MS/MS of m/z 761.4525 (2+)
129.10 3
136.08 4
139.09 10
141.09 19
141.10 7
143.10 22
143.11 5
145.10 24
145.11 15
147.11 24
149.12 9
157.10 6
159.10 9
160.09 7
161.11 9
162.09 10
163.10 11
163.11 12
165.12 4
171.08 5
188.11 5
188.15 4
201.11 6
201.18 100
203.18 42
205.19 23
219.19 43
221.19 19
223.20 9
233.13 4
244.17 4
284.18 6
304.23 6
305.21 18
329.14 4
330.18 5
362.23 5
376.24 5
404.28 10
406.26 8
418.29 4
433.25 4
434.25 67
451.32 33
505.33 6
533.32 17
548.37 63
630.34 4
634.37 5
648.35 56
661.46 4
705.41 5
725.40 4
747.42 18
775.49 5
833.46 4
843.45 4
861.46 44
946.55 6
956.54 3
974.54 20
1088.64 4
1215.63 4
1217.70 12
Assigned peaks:
- y(1) +K(+304.21), 451.32
- y(2) +P, 548.37
- y(3) +L, 661.46
- y(4) +N, 775.49
- b(1) +(+304.21)-E, 434.25
- b(2) +V, 533.32
- b(3) +D, 648.35
- b(4) +V, 747.42
- b(5) +N, 861.46
- b(6) +L, 974.54
- b(3)-H2O, 630.34
- b(5)-H2O, 843.45
- b(6)-H2O, 956.54
- a(1), 406.26
- a(2), 505.33
- a(5), 833.46
- a(6), 946.55
- int. DVN, 329.14
- tag ion, 305.21
Ranking:
  (+304.21)-EVDVNLPK(+304.21): near certain
Monoisotopic mass: 1520.9024 Da
Protein's organism: Homo sapiens
Observed mass: 1520.890 Da

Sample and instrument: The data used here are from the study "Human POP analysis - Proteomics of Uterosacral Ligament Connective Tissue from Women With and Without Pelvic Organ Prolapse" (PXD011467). This one is from Homo sapiens. Experimental condition: material: uterosacral ligament connective tissue. The protease here was trypsin. Mass spectrometer: Q Exactive.